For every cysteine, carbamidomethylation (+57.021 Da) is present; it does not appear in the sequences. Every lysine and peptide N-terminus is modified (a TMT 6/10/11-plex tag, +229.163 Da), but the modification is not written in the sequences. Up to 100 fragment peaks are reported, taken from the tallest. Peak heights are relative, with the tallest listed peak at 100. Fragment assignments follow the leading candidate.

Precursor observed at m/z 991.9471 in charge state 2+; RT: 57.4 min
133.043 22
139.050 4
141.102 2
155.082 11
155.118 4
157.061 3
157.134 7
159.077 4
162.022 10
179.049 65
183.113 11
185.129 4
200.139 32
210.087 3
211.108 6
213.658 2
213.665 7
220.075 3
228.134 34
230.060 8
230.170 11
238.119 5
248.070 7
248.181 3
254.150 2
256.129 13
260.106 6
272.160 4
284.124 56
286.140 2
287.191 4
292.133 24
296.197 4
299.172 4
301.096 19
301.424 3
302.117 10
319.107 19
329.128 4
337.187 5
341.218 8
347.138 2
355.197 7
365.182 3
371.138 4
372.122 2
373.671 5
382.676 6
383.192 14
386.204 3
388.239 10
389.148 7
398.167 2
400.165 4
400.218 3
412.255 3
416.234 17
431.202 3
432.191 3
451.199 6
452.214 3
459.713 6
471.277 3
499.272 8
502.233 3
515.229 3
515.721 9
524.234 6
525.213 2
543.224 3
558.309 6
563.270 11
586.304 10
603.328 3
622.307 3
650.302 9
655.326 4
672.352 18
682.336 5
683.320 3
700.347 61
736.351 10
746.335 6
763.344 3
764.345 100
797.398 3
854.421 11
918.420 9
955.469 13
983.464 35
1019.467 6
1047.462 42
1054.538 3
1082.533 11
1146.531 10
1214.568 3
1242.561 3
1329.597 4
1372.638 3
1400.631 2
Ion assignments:
  179.05 y1 +C
  292.13 y2 +L
  287.19 b1 +G
  416.23 b2 +E
  563.27 b3 +M(+15.99)
  650.30 b4 +S
  764.35 b5 +N
  918.42 b7 +PG
  1047.46 b8 +E
  1146.53 b9 +V
  389.15 y3-NH3
  502.23 y4-NH3
  499.27 b3-CH4SO
  586.30 b4-CH4SO
  700.35 b5-CH4SO
  746.34 b5-H2O
  797.40 b6-CH4SO
  854.42 b7-CH4SO
  983.46 b8-CH4SO
  1082.53 b9-CH4SO
  1242.56 b10-CH4SO
  1329.60 b11-CH4SO
  1400.63 b12-CH4SO
  388.24 a2
  622.31 a4
  736.35 a5
  1019.47 a8
  254.15 internal SAL-H2O
  272.16 internal SAL
  284.12 internal PGE
  286.14 internal GEV
  299.17 internal ALN
  301.10 internal CSA-H2O
  319.11 internal CSA
  329.13 internal VCS-H2O
  341.22 internal LNL
  347.14 internal VCS
  383.19 internal PGEV
  386.20 internal SALN
  398.17 internal NPGE
  412.26 internal ALNL
  432.19 internal CSAL
  543.22 internal PGEVC
  133.04 Imm-C(cam)
  230.17 cleaved tag
Best match: GEM(+15.99)SNPGEVCSALNLC, 0.99
PTMs: oxidation on M3 | Formula: C76[13C]4H132N21[15N]O30S3 | Monoisotopic mass: 1981.8746 Da | Matched intensity: 66% | Precursor neutral mass: 1981.880 Da | Peptide ends: one end was not made by the enzyme

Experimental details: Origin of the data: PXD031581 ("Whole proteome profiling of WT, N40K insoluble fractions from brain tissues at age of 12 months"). Taxon: Mus musculus. Recorded for this sample: run type: fraction series; material: hippocampus; time: 12 months of age; extract: RIPA-insoluble fraction (8 M urea, 2% SDS); tmt mix: wild type and N40K transgenic; fraction: 34. Protease: trypsin. Setup: Q Exactive HF, HCD.